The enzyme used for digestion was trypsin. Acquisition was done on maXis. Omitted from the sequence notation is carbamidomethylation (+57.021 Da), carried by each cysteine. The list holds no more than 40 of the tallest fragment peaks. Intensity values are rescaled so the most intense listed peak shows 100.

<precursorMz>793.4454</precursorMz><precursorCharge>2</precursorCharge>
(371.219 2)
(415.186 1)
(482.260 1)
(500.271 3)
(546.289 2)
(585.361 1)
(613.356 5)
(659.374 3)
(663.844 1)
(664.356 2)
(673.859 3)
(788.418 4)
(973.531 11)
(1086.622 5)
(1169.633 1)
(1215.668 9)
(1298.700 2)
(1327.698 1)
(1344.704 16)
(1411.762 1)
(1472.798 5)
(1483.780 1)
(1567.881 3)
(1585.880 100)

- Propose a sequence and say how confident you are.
  #1 LKEEIGKELEELR | 99%

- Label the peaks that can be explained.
    546.289 y4
  659.374 y5
  788.418 y6
  973.531 y8
  1086.622 y9
  1215.668 y10
  1344.704 y11
  1472.798 y12
  500.271 b4
  613.356 b5
  1169.633 b10
  1298.700 b11
  1411.762 b12
  663.844 y11-H2O++
  482.260 b4-H2O
  585.361 a5
  1585.880 p